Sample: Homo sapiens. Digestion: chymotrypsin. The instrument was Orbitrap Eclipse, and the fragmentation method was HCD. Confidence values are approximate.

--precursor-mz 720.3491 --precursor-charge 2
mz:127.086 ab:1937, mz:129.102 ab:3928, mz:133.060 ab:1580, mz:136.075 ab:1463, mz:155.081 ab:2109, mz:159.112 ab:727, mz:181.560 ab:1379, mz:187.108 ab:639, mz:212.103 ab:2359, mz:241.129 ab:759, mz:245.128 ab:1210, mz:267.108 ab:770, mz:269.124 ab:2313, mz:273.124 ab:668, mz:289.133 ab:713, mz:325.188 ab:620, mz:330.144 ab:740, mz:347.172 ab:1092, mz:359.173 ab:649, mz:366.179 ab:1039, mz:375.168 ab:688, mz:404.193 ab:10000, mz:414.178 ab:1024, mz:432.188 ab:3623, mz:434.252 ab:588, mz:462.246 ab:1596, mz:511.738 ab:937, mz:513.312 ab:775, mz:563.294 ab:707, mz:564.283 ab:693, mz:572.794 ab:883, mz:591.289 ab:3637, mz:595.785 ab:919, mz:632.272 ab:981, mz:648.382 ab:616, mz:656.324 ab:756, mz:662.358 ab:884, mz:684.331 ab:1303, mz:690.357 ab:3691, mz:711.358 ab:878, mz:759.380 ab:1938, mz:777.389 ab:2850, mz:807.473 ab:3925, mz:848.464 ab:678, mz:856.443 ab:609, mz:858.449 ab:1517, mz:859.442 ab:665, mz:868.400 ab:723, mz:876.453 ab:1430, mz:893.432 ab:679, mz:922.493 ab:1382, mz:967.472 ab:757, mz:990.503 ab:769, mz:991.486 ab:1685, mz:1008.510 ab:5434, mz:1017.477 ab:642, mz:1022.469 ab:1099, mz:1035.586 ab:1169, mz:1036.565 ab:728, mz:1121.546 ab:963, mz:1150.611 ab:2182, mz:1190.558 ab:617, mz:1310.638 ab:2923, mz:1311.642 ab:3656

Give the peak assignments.
133.060 y1, 684.331 y6, 1008.510 y10, 155.081 b2, 212.103 b3, 269.124 b4, 432.188 b5, 893.432 b10, 1022.469 b11, 511.738 b11++, 1121.546 b12, 990.503 y10-H2O, 991.486 y10-NH3, 414.178 b5-H2O, 1190.558 b13-H2O, 595.785 b13-H2O++, 127.086 a2, 241.129 a4, 404.193 a5, 325.188 int. PGGI, 366.179 int. HEV, 375.168 int. PGGY, 462.246 int. PGGIH, 591.289 int. PGGIHE, 136.075 immonium Y

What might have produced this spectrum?
GPGGYPGGIHEVSVN
Certainty: high
Alternatives: none

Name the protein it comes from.
Keratin, type II cytoskeletal 2 epidermal (KRT2, P35908), residues 142 to 156.

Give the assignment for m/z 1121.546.
The ion observed at m/z 1121.546 is b12. It represents the first 12 residues (GPGGYPGGIHEV), charge 1+.

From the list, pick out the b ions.
b2, b3, b4, b5, b10, b11 and b12.

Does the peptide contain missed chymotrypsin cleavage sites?
None.